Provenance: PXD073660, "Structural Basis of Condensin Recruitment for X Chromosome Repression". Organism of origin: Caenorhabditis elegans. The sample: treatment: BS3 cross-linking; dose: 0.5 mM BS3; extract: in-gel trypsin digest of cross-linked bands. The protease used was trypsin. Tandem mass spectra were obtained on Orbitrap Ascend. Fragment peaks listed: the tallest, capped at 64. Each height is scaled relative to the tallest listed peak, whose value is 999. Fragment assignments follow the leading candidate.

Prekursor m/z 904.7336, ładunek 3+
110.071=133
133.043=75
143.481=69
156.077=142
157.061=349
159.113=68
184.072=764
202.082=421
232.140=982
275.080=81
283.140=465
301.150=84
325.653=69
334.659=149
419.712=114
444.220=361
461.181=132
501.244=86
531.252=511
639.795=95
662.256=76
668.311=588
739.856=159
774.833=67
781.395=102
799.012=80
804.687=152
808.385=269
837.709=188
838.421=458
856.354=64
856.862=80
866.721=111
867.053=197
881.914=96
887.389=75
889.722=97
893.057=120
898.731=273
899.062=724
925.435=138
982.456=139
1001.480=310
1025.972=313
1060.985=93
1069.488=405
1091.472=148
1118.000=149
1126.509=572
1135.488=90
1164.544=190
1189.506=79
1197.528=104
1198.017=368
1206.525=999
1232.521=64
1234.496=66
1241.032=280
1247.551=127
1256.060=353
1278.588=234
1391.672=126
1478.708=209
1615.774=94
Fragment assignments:
110.071 → imm. H
133.043 → imm. C(cam)
184.072 → b2-H2O
202.082 → b2
232.140 → y2
275.080 → int C[Carbamidomethyl]N
283.140 → b3-H2O
301.150 → b3
325.653 → y6-H2O 2+
334.659 → y6 2+
419.712 → y8 2+
444.220 → y4
461.181 → b4
501.244 → y9 2+
531.252 → y5
639.795 → y11 2+
662.256 → b6
668.311 → y6
739.856 → y13 2+
774.833 → b14 2+
781.395 → y7
804.687 → y21 3+
808.385 → y14 2+
837.709 → y22 3+
838.421 → y8
856.354 → b15 2+
856.862 → b15 2+ M+1
866.721 → y23 3+
867.053 → y23 3+ M+1
881.914 → y15 2+
898.731 → parent-H2O 3+
899.062 → parent-NH3 3+
925.435 → y16 2+
982.456 → y17 2+
1001.480 → y9
1025.972 → y18 2+
1069.488 → y19 2+
1091.472 → b19 2+
1118.000 → y20-NH3 2+
1126.509 → y20 2+
1164.544 → y10
1197.528 → y21-H2O 2+
1198.017 → y21-NH3 2+
1206.525 → y21 2+
1232.521 → b22-NH3 2+
1234.496 → b11
1241.032 → b22 2+
1247.551 → y22-NH3 2+
1256.060 → y22 2+
1278.588 → y11
1391.672 → y12
1478.708 → y13
1615.774 → y14
Peptide: [Carbamidomethyl]-GSVC[Carbamidomethyl]NSSNSFHSLNYYGIHSPDGR 75% or something else 25%
Precursor neutral mass: 2711.179 Da